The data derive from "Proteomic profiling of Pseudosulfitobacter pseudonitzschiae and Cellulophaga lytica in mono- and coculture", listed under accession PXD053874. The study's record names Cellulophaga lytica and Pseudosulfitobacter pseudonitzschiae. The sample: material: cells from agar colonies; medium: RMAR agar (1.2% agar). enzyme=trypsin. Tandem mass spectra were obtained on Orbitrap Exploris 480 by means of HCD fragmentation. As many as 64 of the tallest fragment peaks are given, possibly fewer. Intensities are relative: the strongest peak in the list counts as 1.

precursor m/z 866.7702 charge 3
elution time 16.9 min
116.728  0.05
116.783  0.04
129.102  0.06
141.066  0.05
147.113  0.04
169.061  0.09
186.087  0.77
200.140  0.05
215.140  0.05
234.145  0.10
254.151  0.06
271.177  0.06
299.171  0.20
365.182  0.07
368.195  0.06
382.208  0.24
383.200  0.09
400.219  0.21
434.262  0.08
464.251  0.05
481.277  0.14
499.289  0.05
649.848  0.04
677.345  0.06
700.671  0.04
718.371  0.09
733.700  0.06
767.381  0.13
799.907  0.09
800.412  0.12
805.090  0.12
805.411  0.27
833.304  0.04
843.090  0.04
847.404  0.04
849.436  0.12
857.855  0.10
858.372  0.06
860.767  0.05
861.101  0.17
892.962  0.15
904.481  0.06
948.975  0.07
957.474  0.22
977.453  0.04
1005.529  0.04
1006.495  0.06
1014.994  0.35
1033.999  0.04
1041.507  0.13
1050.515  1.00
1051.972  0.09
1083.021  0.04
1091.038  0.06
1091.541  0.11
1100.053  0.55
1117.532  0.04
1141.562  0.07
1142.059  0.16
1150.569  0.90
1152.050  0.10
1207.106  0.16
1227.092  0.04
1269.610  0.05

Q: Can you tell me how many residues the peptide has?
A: Residue count: 24.

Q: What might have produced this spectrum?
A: ANITVADESVYHRHTVQGGESLSK
Probability: 99%

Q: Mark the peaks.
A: 1050.515 (y19(2+)), 1150.569 (y21(2+)), 186.087 (b2), 1100.053 (y20(2+)), 1014.994 (y18(2+)), 805.411 (y8), 382.208 (b4-H2O), 957.474 (y17(2+)), 400.219 (b4), 299.171 (b3), 861.101 (prec-NH3(3+)), 1142.059 (y21-NH3(2+)), 1207.106 (y22(2+)), 892.962 (y16(2+)), 481.277 (b5-H2O), 1041.507 (y19-H2O(2+)), 767.381 (y21(3+)), 800.412 (y14(2+)+i), 849.436 (y15(2+)), 1091.541 (y20-NH3(2+)), 234.145 (y2), 383.200 (b4-NH3), 718.371 (y13(2+)), 169.061 (b2-NH3), 799.907 (y14(2+)), 434.262 (y4), 1141.562 (y21-H2O(2+)), 948.975 (y17-NH3(2+)), 904.481 (y9), 677.345 (y7), 271.177 (a3), 1006.495 (y18-NH3(2+)), 129.102 (y1-H2O), 1091.038 (y20-H2O(2+)), 860.767 (prec-H2O(3+)), 499.289 (b5), 215.140 (int IT), 1117.532 (b21-H2O(2+)), 1005.529 (y10), 649.848 (y12(2+)), 147.113 (y1), 1083.021 (b20(2+)), 843.090 (y23(3+))